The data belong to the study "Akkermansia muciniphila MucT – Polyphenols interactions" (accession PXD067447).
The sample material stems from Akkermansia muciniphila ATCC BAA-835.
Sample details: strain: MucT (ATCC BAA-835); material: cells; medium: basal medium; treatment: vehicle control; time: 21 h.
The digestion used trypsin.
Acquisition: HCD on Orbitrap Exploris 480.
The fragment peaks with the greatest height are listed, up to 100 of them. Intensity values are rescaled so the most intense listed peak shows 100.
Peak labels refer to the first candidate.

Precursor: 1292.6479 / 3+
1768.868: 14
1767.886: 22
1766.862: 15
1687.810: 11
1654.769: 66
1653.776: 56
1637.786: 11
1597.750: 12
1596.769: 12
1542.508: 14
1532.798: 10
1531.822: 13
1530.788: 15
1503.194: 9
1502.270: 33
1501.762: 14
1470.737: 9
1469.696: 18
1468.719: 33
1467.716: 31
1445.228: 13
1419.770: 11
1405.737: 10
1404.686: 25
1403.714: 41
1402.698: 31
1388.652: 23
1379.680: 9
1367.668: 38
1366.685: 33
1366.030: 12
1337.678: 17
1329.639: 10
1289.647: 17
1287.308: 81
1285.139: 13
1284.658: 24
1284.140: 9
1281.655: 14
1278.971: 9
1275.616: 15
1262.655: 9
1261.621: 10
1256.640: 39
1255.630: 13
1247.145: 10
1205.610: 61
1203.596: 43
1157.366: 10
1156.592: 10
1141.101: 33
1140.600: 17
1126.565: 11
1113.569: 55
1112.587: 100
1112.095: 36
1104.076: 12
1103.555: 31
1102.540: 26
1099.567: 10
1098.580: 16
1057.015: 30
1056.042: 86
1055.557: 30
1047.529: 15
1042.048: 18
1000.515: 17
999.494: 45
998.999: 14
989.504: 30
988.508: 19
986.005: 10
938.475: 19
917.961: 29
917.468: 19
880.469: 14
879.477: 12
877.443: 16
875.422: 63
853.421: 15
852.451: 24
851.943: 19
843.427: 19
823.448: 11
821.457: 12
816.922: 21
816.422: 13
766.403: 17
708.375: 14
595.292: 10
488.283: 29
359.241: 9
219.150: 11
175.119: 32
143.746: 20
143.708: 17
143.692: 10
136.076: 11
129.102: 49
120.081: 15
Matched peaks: 120.08: immonium F, 136.08: immonium Y, 175.12: y(1)+, 219.15: a(2)+, 359.24: y(3)+, 488.28: y(4)+, 816.42: b(13)++, 816.92: b(13)++ isotope, 823.45: b(6)+, 843.43: b(14)-NH3++, 851.94: b(14)++, 852.45: b(14)++ isotope, 875.42: y(8)+, 917.47: b(15)++, 938.48: b(7)+, 988.51: y(9)+, 999.00: b(16)++, 1055.56: b(17)++, 1102.54: y(10)+, 1103.56: b(18)-NH3++, 1112.10: b(18)++, 1126.57: b(9)+, 1140.60: b(19)++, 1141.10: b(19)++ isotope, 1203.60: y(11)+, 1247.15: b(21)-NH3++, 1255.63: b(21)++, 1285.14: y(23)-H2O++, 1366.69: y(12)+, 1402.70: b(11)+, 1467.72: y(13)+, 1468.72: y(13)+ isotope, 1530.79: b(12)+, 1596.77: y(14)+, 1653.78: y(15)+, 1654.77: y(15)+ isotope, 1766.86: y(16)+
Sequences that fit:
#1 FVKEYRDSTYLKTAMYLLGETYTNLGNTDEAIR: very high, 99%
Precursor error: +3.4 ppm | Intensity explained: 39% | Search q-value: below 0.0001 | Protein: Tetratricopeptide TPR_2 repeat protein (Amuc_0544, B2UP12) | Species: Akkermansia muciniphila